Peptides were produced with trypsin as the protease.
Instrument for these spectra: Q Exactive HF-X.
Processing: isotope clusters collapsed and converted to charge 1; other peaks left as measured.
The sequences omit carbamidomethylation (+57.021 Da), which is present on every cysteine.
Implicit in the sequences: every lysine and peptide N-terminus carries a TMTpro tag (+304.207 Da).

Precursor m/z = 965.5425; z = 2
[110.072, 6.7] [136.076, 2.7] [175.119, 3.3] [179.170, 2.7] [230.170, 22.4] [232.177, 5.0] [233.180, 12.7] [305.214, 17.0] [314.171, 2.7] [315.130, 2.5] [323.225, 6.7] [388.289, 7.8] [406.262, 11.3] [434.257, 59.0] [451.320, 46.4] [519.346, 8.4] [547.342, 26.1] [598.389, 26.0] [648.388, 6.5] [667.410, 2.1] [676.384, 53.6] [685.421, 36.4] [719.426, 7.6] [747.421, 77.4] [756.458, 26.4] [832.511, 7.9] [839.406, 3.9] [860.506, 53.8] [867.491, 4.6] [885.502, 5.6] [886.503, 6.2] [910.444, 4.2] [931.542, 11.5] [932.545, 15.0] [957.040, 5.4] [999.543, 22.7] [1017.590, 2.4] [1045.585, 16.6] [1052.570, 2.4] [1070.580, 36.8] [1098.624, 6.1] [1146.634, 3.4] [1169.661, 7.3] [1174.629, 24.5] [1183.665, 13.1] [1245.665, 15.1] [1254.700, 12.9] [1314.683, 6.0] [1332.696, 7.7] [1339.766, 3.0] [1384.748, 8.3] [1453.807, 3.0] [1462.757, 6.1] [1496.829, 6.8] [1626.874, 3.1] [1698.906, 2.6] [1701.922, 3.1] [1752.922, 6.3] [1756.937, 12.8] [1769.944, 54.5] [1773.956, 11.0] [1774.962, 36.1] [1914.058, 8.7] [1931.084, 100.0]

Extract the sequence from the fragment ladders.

Precursor: m/z 965.5425; charge: 2+; neutral mass: 1929.070 Da.

For the y series, read from the C-terminus and start from water plus a proton (19.018):
y1 451.320: +432.302 = K(+304.21)
y2 598.389: +147.069 = F
y3 685.421: +87.032 = S
y4 756.458: +71.037 = A
y5 885.502: +129.044 = E
y6 999.543: +114.041 = N
y7 1070.580: +71.037 = A
y8 1183.665: +113.085 = L/I
y9 1254.700: +71.035 = A
y11 1496.829: +242.129 = a gap, perhaps E + L/I
What is left from the last y ion to MH+: 433.25 = E with the terminal +304.21

The b series goes from the N-terminus, and its starting value is a proton (1.007):
b1 434.257: +433.250 = E with the terminal +304.21
b2 547.342: +113.085 = L/I
b3 676.384: +129.042 = E
b4 747.421: +71.037 = A
b5 860.506: +113.085 = L/I
b6 931.542: +71.036 = A
b7 1045.585: +114.043 = N
b8 1174.629: +129.044 = E
b9 1245.665: +71.036 = A
b10 1332.696: +87.031 = S
The whole peptide (MH+ - H2O) lies 579.37 above the last b ion, matching a gap, perhaps F + K(+304.21)

Matched peptide: EIEAIANEASFK. Calculated mass: 1929.070 Da. The steps do not tell L from I, so the letters chosen there are not shown by the ladders.

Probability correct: 0.99
What each peak is: 451.320 -> y1; 598.389 -> y2; 685.421 -> y3; 756.458 -> y4; 885.502 -> y5; 999.543 -> y6; 1070.580 -> y7; 1183.665 -> y8; 1254.700 -> y9; 1496.829 -> y11; 434.257 -> b1; 547.342 -> b2; 676.384 -> b3; 747.421 -> b4; 860.506 -> b5; 931.542 -> b6; 1045.585 -> b7; 1174.629 -> b8; 1245.665 -> b9; 1332.696 -> b10; 667.410 -> y3-H2O; 867.491 -> y5-H2O; 1052.570 -> y7-H2O; 1314.683 -> b10-H2O; 406.262 -> a1; 519.346 -> a2; 648.388 -> a3; 719.426 -> a4; 832.511 -> a5; 1017.590 -> a7; 1146.634 -> a8; 314.171 -> int IEA; 315.130 -> int ANE; 305.214 -> whole tag; 886.503 -> y5 iso1